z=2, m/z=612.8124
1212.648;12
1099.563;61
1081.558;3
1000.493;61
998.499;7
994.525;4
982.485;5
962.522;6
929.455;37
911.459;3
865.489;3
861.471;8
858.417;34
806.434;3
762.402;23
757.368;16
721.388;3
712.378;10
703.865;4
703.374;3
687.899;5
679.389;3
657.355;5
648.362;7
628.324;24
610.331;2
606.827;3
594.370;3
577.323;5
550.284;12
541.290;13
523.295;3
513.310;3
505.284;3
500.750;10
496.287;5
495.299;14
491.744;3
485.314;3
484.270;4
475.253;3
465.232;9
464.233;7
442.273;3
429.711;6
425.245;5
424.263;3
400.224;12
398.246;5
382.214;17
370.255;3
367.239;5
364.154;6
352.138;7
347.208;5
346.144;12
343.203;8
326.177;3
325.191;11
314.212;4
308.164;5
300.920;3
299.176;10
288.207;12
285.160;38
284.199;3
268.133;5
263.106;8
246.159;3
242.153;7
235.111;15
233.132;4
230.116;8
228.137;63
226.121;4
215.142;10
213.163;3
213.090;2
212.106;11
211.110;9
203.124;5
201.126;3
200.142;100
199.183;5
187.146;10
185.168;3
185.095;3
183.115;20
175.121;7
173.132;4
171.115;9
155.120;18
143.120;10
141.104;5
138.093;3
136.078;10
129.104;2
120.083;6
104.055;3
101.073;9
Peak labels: y1+ at 175.121; y4+ at 464.233; y5+ at 577.323; y6+ at 648.362; y7+ at 762.402; y8+ at 861.471; y9+ at 962.522; b2+ at 263.106; b3+ at 364.154; b3-H2O+ at 346.144; a2+ at 235.111; Imm-M at 104.055; Imm-F at 120.083
Peptide matches:
- DFTVNALAMSR: 0.90
PTMs: none | Elemental formula: C52H85N15O17S | Precursor error: +10.9 ppm | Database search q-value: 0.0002 | From protein: CCA-adding enzyme (cca, A0AAW9JY30) | Species: Carnobacterium maltaromaticum | Precursor neutral mass: 1223.610 Da | Residues the ladder does not order: D1-F2, A8-S10
Probably mixed in: NLGIQTIVAATESGHTAR, charge 3, m/z 613.67; its peaks: b2+ at 228.137; y2+ at 246.159; b3+ at 285.160; y3+ at 347.208; b4+ at 398.246; y4+ at 484.270; y5+ at 541.290; y6+ at 628.324; y7+ at 757.368; y8+ at 858.417; y9+ at 929.455; y10+ at 1000.493; y11+ at 1099.563; y12+ at 1212.648

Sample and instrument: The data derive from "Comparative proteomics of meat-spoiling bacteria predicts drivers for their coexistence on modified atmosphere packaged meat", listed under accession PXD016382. Recorded for this sample: material: bacterial cells; medium: meat simulation medium; time: exponential growth phase. The protease here was trypsin. Fragmentation by HCD; spectra measured on Q Exactive HF-X.